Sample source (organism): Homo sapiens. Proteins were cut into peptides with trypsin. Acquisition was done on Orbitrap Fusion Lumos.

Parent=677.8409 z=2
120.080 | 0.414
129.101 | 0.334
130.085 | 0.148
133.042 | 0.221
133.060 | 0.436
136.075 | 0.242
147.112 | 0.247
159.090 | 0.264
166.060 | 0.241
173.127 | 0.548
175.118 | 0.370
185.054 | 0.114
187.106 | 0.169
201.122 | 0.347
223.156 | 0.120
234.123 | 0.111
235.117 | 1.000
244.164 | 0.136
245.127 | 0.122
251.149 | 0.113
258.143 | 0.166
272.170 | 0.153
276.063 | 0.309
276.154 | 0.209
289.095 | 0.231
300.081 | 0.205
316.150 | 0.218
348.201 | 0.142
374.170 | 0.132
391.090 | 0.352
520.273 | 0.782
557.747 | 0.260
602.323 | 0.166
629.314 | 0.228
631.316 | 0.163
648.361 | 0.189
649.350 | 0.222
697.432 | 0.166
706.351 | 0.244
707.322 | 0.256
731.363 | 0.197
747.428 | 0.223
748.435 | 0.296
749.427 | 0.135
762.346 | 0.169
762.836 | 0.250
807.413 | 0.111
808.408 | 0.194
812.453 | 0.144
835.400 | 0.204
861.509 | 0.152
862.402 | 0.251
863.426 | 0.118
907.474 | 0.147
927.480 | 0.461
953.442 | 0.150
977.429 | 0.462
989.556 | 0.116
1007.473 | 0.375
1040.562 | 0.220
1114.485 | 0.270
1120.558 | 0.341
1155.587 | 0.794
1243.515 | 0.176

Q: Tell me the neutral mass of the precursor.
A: Taking the proton mass 1.00728 off the m/z and then multiplying by 2 gives 1353.667 Da.

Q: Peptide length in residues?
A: Its length is 11 residues.

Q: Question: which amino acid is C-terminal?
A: K, lysine.

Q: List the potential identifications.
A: PHIDSVWPFEK
ID confidence: 0.99

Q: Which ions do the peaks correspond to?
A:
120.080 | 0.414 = imm F
129.101 | 0.334 = y1-18
130.085 | 0.148 = y1-17
133.042 | 0.221 = ?
133.060 | 0.436 = ?
136.075 | 0.242 = ?
147.112 | 0.247 = y1
159.090 | 0.264 = imm W
166.060 | 0.241 = ?
173.127 | 0.548 = ?
175.118 | 0.370 = ?
185.054 | 0.114 = ?
187.106 | 0.169 = ?
201.122 | 0.347 = ?
223.156 | 0.120 = ?
234.123 | 0.111 = ?
235.117 | 1.000 = b2
244.164 | 0.136 = ?
245.127 | 0.122 = ?
251.149 | 0.113 = ?
258.143 | 0.166 = y2-18
272.170 | 0.153 = ?
276.063 | 0.309 = ?
276.154 | 0.209 = y2
289.095 | 0.231 = ?
300.081 | 0.205 = ?
316.150 | 0.218 = IDS internal
348.201 | 0.142 = b3
374.170 | 0.132 = PFE internal
391.090 | 0.352 = ?
520.273 | 0.782 = y4
557.747 | 0.260 = ?
602.323 | 0.166 = ?
629.314 | 0.228 = y10(2+)
631.316 | 0.163 = b6-18
648.361 | 0.189 = ?
649.350 | 0.222 = ?
697.432 | 0.166 = ?
706.351 | 0.244 = y5
707.322 | 0.256 = ?
731.363 | 0.197 = ?
747.428 | 0.223 = ?
748.435 | 0.296 = ?
749.427 | 0.135 = ?
762.346 | 0.169 = ?
762.836 | 0.250 = ?
807.413 | 0.111 = a7
808.408 | 0.194 = ?
812.453 | 0.144 = ?
835.400 | 0.204 = b7
861.509 | 0.152 = ?
862.402 | 0.251 = ?
863.426 | 0.118 = ?
907.474 | 0.147 = ?
927.480 | 0.461 = ?
953.442 | 0.150 = ?
977.429 | 0.462 = ?
989.556 | 0.116 = ?
1007.473 | 0.375 = y8
1040.562 | 0.220 = ?
1114.485 | 0.270 = ?
1120.558 | 0.341 = y9
1155.587 | 0.794 = ?
1243.515 | 0.176 = ?

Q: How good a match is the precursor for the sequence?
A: Taking 677.8431 as the calculated m/z, the error equals -3.3 ppm.